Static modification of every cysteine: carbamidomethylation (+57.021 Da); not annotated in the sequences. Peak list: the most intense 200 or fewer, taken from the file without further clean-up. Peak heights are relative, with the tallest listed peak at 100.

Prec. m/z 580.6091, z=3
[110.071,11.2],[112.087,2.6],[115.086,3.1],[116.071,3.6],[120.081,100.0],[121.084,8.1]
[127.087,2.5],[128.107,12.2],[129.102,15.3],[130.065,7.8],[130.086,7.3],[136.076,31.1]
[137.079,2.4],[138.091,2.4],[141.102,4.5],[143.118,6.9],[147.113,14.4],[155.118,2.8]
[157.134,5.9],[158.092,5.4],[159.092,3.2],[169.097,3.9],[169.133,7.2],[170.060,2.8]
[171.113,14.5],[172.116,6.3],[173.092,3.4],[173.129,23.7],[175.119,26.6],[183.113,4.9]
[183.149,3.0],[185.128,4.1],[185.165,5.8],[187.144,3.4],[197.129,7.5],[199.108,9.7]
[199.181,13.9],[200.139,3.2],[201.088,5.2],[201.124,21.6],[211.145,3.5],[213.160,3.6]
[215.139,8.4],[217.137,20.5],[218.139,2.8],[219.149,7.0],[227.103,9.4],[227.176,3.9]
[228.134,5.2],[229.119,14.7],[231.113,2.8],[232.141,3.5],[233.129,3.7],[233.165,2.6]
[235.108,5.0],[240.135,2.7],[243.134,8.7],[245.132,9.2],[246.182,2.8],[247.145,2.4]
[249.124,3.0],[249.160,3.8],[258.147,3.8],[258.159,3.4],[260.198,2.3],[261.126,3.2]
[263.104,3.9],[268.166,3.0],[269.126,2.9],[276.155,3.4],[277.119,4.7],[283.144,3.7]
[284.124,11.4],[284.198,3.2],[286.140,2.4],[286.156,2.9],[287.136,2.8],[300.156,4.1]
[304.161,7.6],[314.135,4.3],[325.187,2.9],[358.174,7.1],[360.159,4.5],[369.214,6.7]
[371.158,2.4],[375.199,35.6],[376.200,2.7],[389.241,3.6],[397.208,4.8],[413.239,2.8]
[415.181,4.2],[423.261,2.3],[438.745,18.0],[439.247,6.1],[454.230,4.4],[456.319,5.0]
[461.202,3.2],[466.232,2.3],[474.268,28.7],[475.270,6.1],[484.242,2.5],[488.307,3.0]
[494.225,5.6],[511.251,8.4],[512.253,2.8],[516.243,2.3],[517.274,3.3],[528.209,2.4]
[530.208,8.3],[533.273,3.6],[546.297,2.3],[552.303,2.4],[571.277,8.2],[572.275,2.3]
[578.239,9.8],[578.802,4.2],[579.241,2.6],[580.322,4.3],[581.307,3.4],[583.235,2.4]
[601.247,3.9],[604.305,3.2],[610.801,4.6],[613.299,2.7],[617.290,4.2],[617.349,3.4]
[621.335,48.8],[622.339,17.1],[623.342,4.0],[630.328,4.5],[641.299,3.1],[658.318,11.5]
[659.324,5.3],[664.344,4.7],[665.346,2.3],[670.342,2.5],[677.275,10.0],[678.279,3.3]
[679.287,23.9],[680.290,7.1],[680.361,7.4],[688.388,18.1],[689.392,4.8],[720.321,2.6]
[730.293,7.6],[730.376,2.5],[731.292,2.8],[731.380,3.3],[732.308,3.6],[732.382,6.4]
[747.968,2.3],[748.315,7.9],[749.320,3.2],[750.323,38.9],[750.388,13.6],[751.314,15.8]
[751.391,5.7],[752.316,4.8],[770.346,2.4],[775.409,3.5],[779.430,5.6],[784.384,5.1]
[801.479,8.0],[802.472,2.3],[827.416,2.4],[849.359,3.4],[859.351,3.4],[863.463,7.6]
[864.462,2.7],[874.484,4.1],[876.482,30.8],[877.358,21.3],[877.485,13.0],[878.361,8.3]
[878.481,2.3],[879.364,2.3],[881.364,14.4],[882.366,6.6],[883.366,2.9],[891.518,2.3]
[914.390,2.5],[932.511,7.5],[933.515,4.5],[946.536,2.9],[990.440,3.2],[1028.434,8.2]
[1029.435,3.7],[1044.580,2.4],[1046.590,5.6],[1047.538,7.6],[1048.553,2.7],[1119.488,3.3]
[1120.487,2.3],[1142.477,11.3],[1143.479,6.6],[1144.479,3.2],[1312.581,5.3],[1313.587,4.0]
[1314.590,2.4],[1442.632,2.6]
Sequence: FPTDTDAELEFVAER - high
Error: +0.3 ppm
Bonds covered: 11 of 14
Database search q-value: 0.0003
Measured neutral mass: 1738.805 Da
Order not shown by the fragments: F1-P2, T3-D4, T5-D6
Peak annotations:
112.087  imm(R-NH3)
120.081  imm(F)
121.084  imm(F) isotope
158.092  y1-NH3
175.119  y1
245.132  b2
287.136  y2-NH3
300.156  VAE internal
304.161  y2
314.135  PTD internal
358.174  y3-NH3
375.199  y3
376.200  y3 isotope
415.181  PTDT internal
461.202  b4
474.268  y4
475.270  y4 isotope
530.208  PTDTD internal
601.247  PTDTDA internal
604.305  y5-NH3
621.335  y5
622.339  y5 isotope
623.342  y5 2nd isotope
677.275  b6
678.279  b6 isotope
720.321  a7
748.315  b7
749.320  b7 isotope
849.359  a8
859.351  b8-H2O
863.463  y7
864.462  y7 isotope
877.358  b8
878.361  b8 isotope
879.364  b8 2nd isotope
990.440  b9
1119.488  b10
1120.487  b10 isotope
Likely interfering peptide: IGLPVQEYLK (2+, m/z 580.34): y1 147.113, b2 171.113, y2 260.198, b3 284.198, y3 423.261, y4 552.303, y5 680.361, y6 779.430, y7 876.482, y9 1046.590

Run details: Proteins were proteolysed with trypsin. MS/MS on Orbitrap Exploris 480, fragmentation by HCD.